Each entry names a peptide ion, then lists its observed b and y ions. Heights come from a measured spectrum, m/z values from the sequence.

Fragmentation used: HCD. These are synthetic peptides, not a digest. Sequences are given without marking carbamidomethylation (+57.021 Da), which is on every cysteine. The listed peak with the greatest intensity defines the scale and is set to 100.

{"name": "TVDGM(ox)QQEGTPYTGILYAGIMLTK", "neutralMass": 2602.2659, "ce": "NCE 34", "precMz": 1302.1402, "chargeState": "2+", "peaks": [[147.11,34,"y1"],[201.12,23,"b2"],[248.16,47,"y2"],[361.24,51,"y3"],[373.17,22,"b4"],[492.29,92,"y4"],[520.21,16,"b5"],[648.27,29,"b6"],[662.39,90,"y6"],[733.43,94,"y7"],[896.49,68,"y8"],[1009.58,49,"y9"],[1179.68,32,"y11"],[1280.73,30,"y12"],[1540.84,100,"y14"],[1698.91,21,"y16"]]}

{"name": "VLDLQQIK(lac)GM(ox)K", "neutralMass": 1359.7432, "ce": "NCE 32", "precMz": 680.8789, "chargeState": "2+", "peaks": [[147.11,36,"y1"],[213.16,68,"b2"],[294.15,7,"y2"],[328.19,100,"b3"],[351.17,69,"y3"],[441.27,11,"b4"],[460.75,1,"y7(2+)"],[517.29,7,"y8(2+)"],[551.29,50,"y4"],[569.33,5,"b5"],[664.37,35,"y5"],[697.39,7,"b6"],[792.43,37,"y6"],[810.47,1,"b7"],[920.49,37,"y7"],[1010.59,1,"b8"],[1033.57,11,"y8"],[1148.60,44,"y9"],[1261.68,3,"y10"]]}

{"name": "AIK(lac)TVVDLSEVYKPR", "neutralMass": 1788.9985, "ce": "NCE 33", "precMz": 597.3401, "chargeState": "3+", "peaks": [[175.12,89,"y1"],[185.13,18,"b2"],[272.17,16,"y2"],[385.24,8,"b3"],[400.27,9,"y3"],[553.80,8,"y9(2+)"],[563.33,26,"y4"],[603.33,9,"y10(2+)"],[662.40,15,"y5"],[791.44,22,"y6"],[878.47,100,"y7"],[991.56,26,"y8"],[1106.58,28,"y9"],[1205.65,17,"y10"]]}

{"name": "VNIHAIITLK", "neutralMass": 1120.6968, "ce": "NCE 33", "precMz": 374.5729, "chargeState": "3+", "peaks": [[147.11,100,"y1"],[214.12,5,"b2"],[260.20,39,"y2"],[361.24,29,"y3"],[398.26,33,"y7(2+)"],[464.26,7,"b4"],[474.33,19,"y4"],[535.30,10,"b5"],[587.41,12,"y5"],[658.45,25,"y6"],[795.51,18,"y7"]]}

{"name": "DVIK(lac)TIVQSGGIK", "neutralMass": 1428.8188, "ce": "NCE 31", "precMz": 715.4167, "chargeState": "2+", "peaks": [[147.11,47,"y1"],[215.10,57,"b2"],[260.20,1,"y2"],[317.22,4,"y3"],[328.19,12,"b3"],[374.24,11,"y4"],[461.27,26,"y5"],[485.28,1,"b8(2+)"],[528.30,14,"b4"],[551.83,13,"y10(2+)"],[589.33,13,"y6"],[608.37,3,"y11(2+)"],[629.35,13,"b5"],[688.40,43,"y7"],[801.48,43,"y8"],[841.50,1,"b7"],[902.53,100,"y9"],[1102.65,53,"y10"],[1113.61,1,"b10"],[1215.73,5,"y11"]]}

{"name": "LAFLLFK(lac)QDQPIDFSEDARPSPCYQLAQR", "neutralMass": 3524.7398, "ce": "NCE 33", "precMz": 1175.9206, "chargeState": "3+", "peaks": [[175.12,29,"y1"],[185.13,31,"b2"],[332.20,100,"b3"],[445.28,45,"b4"],[487.30,5,"y4"],[558.36,13,"b5"]]}

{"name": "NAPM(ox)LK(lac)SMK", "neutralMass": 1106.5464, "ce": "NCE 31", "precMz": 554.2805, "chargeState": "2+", "peaks": [[147.11,19,"y1"],[186.09,24,"b2"],[278.15,4,"y2"],[283.14,4,"b3"],[365.19,8,"y3"],[413.21,3,"y6(2+)"],[430.18,1,"b4"],[461.74,100,"y7(2+)"],[497.26,5,"y8(2+)"],[543.26,1,"b5"],[565.30,10,"y4"],[678.39,10,"y5"],[825.42,9,"y6"],[830.41,1,"b7"],[922.47,33,"y7"],[993.51,1,"y8"]]}

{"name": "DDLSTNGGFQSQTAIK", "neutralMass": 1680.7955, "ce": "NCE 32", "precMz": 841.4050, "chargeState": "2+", "peaks": [[147.11,89,"y1"],[231.06,88,"b2"],[260.20,43,"y2"],[331.23,41,"y3"],[344.15,83,"b3"],[431.18,46,"b4"],[432.28,35,"y4"],[490.26,2,"y9(2+)"],[518.77,1,"y10(2+)"],[532.22,5,"b5"],[560.34,24,"y5"],[575.80,6,"y11(2+)"],[647.37,69,"y6"],[669.84,1,"y13(2+)"],[703.29,9,"b7"],[726.38,4,"y14(2+)"],[760.31,10,"b8"],[775.43,54,"y7"],[907.38,4,"b9"],[922.50,41,"y8"],[979.52,53,"y9"],[1036.54,100,"y10"],[1122.47,1,"b11"],[1150.59,59,"y11"],[1251.63,34,"y12"],[1338.66,23,"y13"],[1351.58,2,"b13"]]}

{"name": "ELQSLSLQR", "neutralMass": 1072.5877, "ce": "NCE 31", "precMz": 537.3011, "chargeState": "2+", "peaks": [[175.12,40,"y1"],[243.13,16,"b2"],[303.18,19,"y2"],[308.69,1,"y5(2+)"],[352.21,1,"y6(2+)"],[371.19,7,"b3"],[416.26,25,"y3"],[458.22,4,"b4"],[503.29,88,"y4"],[571.31,1,"b5"],[616.38,33,"y5"],[658.34,1,"b6"],[703.41,100,"y6"],[831.47,52,"y7"],[899.48,1,"b8"]]}

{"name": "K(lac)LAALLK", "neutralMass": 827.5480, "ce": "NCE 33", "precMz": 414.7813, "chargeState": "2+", "peaks": [[147.11,69,"y1"],[260.20,67,"y2"],[285.19,1,"b5(2+)"],[314.21,26,"b2"],[373.28,27,"y3"],[385.24,54,"b3"],[444.32,28,"y4"],[456.28,33,"b4"],[515.36,100,"y5"],[569.37,7,"b5"],[628.44,51,"y6"]]}

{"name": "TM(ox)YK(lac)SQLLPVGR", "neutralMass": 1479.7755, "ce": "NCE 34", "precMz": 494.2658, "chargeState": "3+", "peaks": [[175.12,18,"y1"],[271.18,2,"y5(2+)"],[428.26,100,"y4"],[541.35,71,"y5"],[625.33,2,"b10(2+)"],[654.43,23,"y6"],[699.30,20,"b5"],[782.49,2,"y7"],[827.36,22,"b6"],[940.44,10,"b7"]]}